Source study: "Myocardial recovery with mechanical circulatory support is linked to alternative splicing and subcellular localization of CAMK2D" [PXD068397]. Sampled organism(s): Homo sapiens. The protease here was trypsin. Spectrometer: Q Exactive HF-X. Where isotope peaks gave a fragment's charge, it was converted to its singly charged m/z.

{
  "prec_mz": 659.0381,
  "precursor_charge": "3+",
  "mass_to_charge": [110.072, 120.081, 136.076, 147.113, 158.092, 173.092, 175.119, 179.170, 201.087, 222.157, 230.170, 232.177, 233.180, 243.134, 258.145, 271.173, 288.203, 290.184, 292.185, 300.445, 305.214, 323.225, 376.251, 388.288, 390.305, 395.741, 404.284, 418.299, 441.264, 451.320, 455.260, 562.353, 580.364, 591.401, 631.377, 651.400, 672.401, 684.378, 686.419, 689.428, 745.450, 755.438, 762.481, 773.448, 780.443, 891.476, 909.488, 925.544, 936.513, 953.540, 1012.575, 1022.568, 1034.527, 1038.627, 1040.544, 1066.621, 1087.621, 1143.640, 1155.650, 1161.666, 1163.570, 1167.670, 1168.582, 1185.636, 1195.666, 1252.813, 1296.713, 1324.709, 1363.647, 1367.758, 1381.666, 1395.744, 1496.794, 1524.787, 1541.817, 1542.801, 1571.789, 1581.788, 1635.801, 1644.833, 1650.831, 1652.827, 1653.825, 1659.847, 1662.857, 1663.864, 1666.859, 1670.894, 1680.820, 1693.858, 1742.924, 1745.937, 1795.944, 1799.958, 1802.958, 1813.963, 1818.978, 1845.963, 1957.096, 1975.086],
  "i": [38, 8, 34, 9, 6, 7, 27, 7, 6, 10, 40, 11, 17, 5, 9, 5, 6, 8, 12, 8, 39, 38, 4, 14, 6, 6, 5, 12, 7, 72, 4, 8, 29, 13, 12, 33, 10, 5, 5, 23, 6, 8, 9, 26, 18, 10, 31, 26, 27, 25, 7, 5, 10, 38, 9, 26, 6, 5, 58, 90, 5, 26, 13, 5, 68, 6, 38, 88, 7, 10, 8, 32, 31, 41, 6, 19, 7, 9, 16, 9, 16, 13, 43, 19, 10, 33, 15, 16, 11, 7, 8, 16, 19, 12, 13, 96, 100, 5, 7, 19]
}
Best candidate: [+304.2071]-LRDTYIEEAEK[+304.2071] 99%
Calculated monoisotopic mass: 1974.0919 Da
Matched intensity: 43%
Bonds covered: 9 of 10
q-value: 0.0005
From protein: Microtubule-associated tumor suppressor 1 (MTUS1, Q9ULD2)
Species: Homo sapiens
Observed mass: 1974.092 Da
Order not shown by the fragments: R2-D3
Annotation:
* 136.076 = imm(Y)
* 305.214 = intact tag
* 390.305 = a1
* 395.741 = b4^2
* 418.299 = b1
* 451.320 = y1
* 562.353 = y2-18
* 580.364 = y2
* 651.400 = y3
* 672.401 = b3-17
* 689.428 = b3
* 773.448 = b4-17
* 780.443 = y4
* 891.476 = y5-18
* 909.488 = y5
* 925.544 = a5
* 936.513 = b5-17
* 953.540 = b5
* 1022.568 = y6
* 1038.627 = a6
* 1066.621 = b6
* 1167.670 = a7
* 1185.636 = y7
* 1195.666 = b7
* 1296.713 = a8
* 1324.709 = b8
* 1367.758 = a9
* 1395.744 = b9
* 1496.794 = a10
* 1524.787 = b10